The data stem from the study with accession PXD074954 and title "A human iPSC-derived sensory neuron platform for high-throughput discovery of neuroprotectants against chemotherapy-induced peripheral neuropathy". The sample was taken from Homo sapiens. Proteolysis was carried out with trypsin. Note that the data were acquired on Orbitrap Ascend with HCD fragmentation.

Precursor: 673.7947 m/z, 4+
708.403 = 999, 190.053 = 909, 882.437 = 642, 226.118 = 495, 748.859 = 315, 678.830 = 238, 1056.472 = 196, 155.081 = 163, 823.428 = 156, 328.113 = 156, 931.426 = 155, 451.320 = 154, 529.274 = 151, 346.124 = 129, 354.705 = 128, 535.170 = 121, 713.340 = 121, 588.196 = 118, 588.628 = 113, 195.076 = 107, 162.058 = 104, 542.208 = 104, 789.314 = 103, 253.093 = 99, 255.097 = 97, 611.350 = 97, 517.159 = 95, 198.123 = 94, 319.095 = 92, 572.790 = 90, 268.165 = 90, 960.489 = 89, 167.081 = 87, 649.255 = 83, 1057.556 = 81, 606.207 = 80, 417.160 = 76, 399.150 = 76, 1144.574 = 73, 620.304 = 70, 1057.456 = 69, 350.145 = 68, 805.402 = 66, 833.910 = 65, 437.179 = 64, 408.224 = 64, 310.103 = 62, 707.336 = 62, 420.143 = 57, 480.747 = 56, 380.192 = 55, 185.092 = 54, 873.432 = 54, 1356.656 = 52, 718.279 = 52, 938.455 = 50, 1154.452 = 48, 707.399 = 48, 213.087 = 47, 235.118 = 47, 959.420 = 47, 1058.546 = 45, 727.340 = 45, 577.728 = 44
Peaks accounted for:
m/z 451.320: y1
m/z 611.350: y2
m/z 708.403: y3
m/z 354.705: y3^2
m/z 823.428: y4
m/z 960.489: y5
m/z 480.747: y5^2
m/z 529.274: y6^2
m/z 1144.574: y7
m/z 572.790: y7^2
m/z 1356.656: y9
m/z 678.830: y9^2
m/z 931.426: y14^2
m/z 190.053: b1
m/z 319.095: b2
m/z 420.143: b3
m/z 535.170: b4
m/z 606.207: b5
m/z 713.340: y10-H3PO4^2
m/z 748.859: y11-H3PO4^2
m/z 805.402: y12-H3PO4^2
m/z 833.910: y13-H3PO4^2
m/z 882.437: y14-H3PO4^2
m/z 255.097: b2-CH4SO
m/z 517.159: b4-H2O
m/z 542.208: b5-CH4SO
m/z 588.196: b5-H2O
m/z 162.058: a1
m/z 155.081: internal PG
m/z 167.081: internal SP-H2O
m/z 185.092: internal SP
m/z 198.123: internal PQ-CO
m/z 213.087: internal PD
m/z 226.118: internal PQ
m/z 235.118: internal PH
m/z 253.093: internal HD
m/z 268.165: internal PGL
m/z 328.113: internal ETD-H2O
m/z 346.124: internal ETD
m/z 350.145: internal PHD
m/z 380.192: internal PQPG
m/z 417.160: internal ETDA
m/z 437.179: internal DSPH
m/z 649.255: internal PDSPHD
Top candidate: (+42.01)-M(+15.99)ETDAPQPGLAS(+79.97)PDSPHDPC(+57.02)K(+304.21), probability 99%
Molecular formula: C103[13C]7H172N27[15N]2O43PS2
Bond coverage: 14 of 20
From protein: RNA-binding protein Musashi homolog 1 (MSI1, O43347)
Protein positions: 1-21
Protein's organism: Homo sapiens
Observed mass: 2691.150 Da
Order not shown by the fragments: P6-Q7, P8-S12, P13-D14